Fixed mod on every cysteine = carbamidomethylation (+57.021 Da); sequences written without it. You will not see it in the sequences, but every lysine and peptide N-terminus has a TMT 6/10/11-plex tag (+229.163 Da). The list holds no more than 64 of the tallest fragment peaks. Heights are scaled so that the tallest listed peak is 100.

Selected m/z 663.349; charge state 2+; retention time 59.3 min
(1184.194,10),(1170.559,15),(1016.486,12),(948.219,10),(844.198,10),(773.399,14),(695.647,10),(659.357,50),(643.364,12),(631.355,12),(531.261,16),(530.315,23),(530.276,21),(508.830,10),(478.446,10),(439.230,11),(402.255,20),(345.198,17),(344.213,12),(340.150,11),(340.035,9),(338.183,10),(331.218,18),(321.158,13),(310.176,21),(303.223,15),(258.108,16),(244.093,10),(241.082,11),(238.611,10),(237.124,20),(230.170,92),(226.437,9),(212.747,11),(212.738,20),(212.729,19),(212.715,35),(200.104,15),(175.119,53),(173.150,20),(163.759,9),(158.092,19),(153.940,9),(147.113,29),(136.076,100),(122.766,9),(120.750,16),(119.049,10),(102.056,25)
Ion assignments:
175.119 → y1 +R
338.183 → y2 +Y
439.230 → y3 +T
331.218 → b1 +T
402.255 → b2 +A
530.315 → b3 +Q
659.357 → b4 +E
158.092 → y1-NH3
321.158 → y2-NH3
303.223 → a1
102.056 → E immonium
136.076 → Y immonium
230.170 → cleaved tag
Suggested sequence: TAQEVETYR (99%)
Elemental formula: C54[13C]4H93N14[15N]O20 | Monoisotopic mass: 1324.6826 Da | Matched intensity: 47% | Neutral mass: 1324.683 Da

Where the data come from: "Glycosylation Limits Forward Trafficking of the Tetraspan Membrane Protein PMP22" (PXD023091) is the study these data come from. The sample originates from Homo sapiens. The digesting enzyme was trypsin. Fragment ions were generated by HCD.